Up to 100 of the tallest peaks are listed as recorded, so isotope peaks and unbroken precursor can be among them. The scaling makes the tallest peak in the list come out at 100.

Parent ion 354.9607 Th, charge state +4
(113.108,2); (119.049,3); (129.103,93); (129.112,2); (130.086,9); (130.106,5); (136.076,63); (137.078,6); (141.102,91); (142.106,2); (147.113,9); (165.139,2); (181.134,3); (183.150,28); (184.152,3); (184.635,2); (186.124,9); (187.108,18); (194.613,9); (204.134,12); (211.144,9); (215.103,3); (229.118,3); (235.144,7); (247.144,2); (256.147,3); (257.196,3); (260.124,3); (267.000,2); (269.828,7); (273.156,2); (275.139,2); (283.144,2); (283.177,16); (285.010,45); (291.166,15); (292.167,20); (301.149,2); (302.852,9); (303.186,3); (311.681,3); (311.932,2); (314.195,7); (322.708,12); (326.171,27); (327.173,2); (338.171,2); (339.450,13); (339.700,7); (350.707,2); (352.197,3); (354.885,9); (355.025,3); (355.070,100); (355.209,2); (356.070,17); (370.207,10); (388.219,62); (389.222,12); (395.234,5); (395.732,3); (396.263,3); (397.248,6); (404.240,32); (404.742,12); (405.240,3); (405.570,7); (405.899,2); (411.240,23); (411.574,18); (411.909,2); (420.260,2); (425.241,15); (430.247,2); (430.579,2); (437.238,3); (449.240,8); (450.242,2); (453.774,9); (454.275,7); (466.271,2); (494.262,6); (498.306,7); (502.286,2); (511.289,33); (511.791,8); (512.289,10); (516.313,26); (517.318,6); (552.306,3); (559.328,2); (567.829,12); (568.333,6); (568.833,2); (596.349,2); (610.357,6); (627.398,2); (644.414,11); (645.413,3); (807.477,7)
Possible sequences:
- [Carbamidomethyl]-KPLDVYKKPSGK	0.50
- K[Carbamidomethyl]PLDVYKKPSGK	0.30
- something unlisted	0.20
These differ only in where the modification sits.
Observed mass: 1415.814 Da
Assignments (best match): {"129.10": "y1-H2O", "130.09": "y1-NH3", "130.11": "y1-H2O M+1", "136.08": "imm. Y", "137.08": "imm. Y M+1", "147.11": "y1", "183.15": "internal PL-CO", "184.15": "internal PL-CO M+1", "186.12": "b1", "187.11": "y2-NH3", "194.61": "y4²⁺", "204.13": "y2", "211.14": "internal PL", "215.10": "internal DV", "229.12": "internal LD", "247.14": "b4-H2O²⁺", "256.15": "b4²⁺", "257.20": "internal KK", "269.83": "y7³⁺", "273.16": "y3-H2O", "283.18": "b2", "291.17": "y3", "292.17": "internal YK", "302.85": "y8³⁺", "303.19": "y8³⁺ M+1", "314.20": "y6-NH3²⁺", "322.71": "y6²⁺", "326.17": "internal PLD", "327.17": "internal PLD M+1", "350.71": "p-NH3⁴⁺", "370.21": "y4-H2O", "388.22": "y4", "389.22": "y4 M+1", "395.23": "y7-H2O²⁺", "395.73": "y7-H2O²⁺ M+1", "396.26": "b3", "404.24": "y7²⁺", "404.74": "y7²⁺ M+1", "405.24": "y7²⁺ M+2", "411.24": "y11³⁺", "411.57": "y11³⁺ M+1", "411.91": "y11³⁺ M+2", "420.26": "internal YKK", "425.24": "internal PLDV", "453.77": "y8²⁺", "454.28": "y8²⁺ M+1", "494.26": "b4-NH3", "498.31": "y5-H2O", "502.29": "y9-H2O²⁺", "511.29": "b4", "512.29": "b4 M+1", "516.31": "y5", "517.32": "internal YKKP", "567.83": "y10²⁺", "568.33": "y10²⁺ M+1", "568.83": "y10²⁺ M+2", "610.36": "b5", "644.41": "y6", "645.41": "y6 M+1", "807.48": "y7"}

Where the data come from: The sample analysed here came from Homo sapiens. Sample details: strain: LN308 glioblastoma cell line; material: conditioned medium (secretome); medium: serum-free DMEM; extract: ethanol-precipitated proteins, tryptic digest. Protein digestion was performed with trypsin. Instrument: Q Exactive; fragmentation: HCD.